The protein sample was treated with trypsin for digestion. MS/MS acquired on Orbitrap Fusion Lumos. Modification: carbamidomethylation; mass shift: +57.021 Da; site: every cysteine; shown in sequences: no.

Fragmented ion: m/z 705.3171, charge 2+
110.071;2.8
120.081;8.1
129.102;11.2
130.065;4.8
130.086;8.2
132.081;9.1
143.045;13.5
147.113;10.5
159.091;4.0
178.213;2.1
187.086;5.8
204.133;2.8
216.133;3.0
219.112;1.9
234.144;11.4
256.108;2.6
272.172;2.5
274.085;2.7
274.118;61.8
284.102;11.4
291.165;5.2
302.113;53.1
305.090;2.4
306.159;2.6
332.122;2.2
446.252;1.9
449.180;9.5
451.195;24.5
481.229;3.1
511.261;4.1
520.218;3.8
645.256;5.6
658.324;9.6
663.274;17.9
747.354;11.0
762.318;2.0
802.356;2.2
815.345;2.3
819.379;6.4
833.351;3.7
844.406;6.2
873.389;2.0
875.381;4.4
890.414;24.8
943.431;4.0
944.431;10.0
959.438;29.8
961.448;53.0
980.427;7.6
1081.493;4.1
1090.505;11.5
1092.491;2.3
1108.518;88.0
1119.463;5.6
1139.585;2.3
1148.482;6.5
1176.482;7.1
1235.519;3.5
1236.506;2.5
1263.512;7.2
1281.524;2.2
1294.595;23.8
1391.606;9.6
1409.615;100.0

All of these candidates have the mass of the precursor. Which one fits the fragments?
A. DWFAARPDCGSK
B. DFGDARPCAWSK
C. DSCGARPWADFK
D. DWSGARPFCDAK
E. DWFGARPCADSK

A: DWFAARPDCGSK.

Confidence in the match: 99%
Labelled peaks: {"F immonium": 120.081, "y1-H2O": 129.102, "y1-NH3": 130.086, "y1": 147.113, "W immonium": 159.091, "y2-H2O": 216.133, "int(FA)": 219.112, "y2": 234.144, "a2": 274.118, "b2-H2O": 284.102, "y3": 291.165, "b2": 302.113, "int(CGS)": 305.090, "int(FAAR)": 446.252, "b3": 449.180, "y4": 451.195, "y9^2+": 481.229, "b4": 520.218, "y6": 663.274, "b6": 747.354, "y7-NH3": 802.356, "y7": 819.379, "b7": 844.406, "y8-NH3": 873.389, "y8": 890.414, "y9-H2O": 943.431, "y9-NH3": 944.431, "b8": 959.438, "y9": 961.448, "y10-H2O": 1090.505, "y10": 1108.518, "b9": 1119.463, "b10": 1176.482, "a11": 1235.519, "b11": 1263.512, "y11": 1294.595, "p": 1409.615}